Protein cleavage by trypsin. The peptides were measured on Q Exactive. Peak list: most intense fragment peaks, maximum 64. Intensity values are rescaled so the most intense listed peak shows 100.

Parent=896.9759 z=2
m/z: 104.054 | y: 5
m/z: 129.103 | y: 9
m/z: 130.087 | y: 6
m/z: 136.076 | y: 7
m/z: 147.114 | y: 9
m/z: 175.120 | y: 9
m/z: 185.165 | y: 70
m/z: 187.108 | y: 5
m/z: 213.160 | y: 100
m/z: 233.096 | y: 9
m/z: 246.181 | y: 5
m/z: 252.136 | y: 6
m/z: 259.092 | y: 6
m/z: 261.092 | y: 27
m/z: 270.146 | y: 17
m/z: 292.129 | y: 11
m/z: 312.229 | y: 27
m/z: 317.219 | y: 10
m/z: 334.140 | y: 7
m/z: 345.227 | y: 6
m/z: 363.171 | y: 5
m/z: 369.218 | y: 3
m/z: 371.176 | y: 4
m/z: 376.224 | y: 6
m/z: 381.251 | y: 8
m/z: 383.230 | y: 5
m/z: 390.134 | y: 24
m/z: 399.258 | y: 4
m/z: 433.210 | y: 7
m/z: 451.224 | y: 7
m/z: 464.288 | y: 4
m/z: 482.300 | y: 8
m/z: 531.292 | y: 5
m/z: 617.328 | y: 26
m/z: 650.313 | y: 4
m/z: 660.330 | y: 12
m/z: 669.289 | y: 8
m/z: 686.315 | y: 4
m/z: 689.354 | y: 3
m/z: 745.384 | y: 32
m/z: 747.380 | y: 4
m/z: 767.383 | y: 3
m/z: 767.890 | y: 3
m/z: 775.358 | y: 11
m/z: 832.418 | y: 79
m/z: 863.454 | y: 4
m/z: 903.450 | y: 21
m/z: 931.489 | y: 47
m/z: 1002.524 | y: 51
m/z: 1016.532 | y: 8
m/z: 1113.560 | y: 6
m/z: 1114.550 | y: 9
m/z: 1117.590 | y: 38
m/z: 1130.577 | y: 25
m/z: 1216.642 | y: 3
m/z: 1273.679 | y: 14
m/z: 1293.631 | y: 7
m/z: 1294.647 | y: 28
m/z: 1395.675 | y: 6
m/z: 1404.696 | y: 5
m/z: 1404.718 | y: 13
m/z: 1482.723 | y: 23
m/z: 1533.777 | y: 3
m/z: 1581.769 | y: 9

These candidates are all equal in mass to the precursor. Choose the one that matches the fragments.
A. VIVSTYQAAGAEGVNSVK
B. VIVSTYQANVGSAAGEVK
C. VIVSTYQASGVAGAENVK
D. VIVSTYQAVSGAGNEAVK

VIVSTYQAVSGAGNEAVK (D).

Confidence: near certain
Marked peaks: {"129.103": "y1-H2O", "130.087": "y1-NH3", "136.076": "imm. Y", "147.114": "y1", "185.165": "a2", "187.108": "internal-VS", "213.160": "b2", "246.181": "y2", "292.129": "internal-YQ", "312.229": "b3", "317.219": "y3", "381.251": "b4-H2O", "399.258": "b4", "482.300": "b5-H2O", "617.328": "y6", "745.384": "y8", "832.418": "y9", "931.489": "y10", "1002.524": "y11", "1113.560": "y12-NH3", "1130.577": "y12", "1293.631": "y13"}